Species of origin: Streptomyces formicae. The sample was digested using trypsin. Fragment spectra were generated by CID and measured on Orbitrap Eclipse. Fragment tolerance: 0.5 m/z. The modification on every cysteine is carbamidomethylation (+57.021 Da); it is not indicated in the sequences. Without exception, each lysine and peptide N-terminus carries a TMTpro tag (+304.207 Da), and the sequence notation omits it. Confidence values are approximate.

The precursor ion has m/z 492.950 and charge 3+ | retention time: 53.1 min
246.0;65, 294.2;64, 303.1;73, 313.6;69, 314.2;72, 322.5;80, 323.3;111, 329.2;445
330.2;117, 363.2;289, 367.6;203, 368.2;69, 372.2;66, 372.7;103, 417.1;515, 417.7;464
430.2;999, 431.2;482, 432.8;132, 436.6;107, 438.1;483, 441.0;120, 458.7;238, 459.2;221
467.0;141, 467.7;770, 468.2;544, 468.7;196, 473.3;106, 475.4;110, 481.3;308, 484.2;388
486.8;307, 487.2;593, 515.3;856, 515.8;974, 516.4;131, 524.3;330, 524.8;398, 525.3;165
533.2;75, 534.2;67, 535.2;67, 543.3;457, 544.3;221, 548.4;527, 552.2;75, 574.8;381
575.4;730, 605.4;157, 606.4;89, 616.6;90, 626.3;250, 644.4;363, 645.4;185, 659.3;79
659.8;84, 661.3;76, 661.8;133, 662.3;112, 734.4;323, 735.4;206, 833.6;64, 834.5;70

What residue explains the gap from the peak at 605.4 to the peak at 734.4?
A difference of 129.0 is observed; it matches glutamate (E), residue mass 129.0.

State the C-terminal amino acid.
Arginine, i.e. R.

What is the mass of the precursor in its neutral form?
1475.828 Da; that is (m/z − 1.00728) times 3.

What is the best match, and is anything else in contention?
QTAEVTLTPGR (firm, 99%)

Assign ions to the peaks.
mz,ion
430.2,y_4
515.3,b_7-H2O^2
467.7,b_6^2
487.2,precursor-H2O^3
417.1,b_5^2
543.3,y_5
329.2,y_3
524.8,b_7^2
574.8,b_8^2
644.4,y_6
734.4,b_4
626.3,y_6-H2O
458.7,b_6-H2O^2
544.3,y_5 iso1
645.4,y_6 iso1
605.4,b_3
436.6,y_8^2
322.5,y_6^2
313.6,y_6-H2O^2
372.2,y_7^2

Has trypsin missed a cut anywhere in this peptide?
None present.

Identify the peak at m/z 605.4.
m/z 605.4 corresponds to b_3, i.e. the first 3 residues (QTA), charge 1+.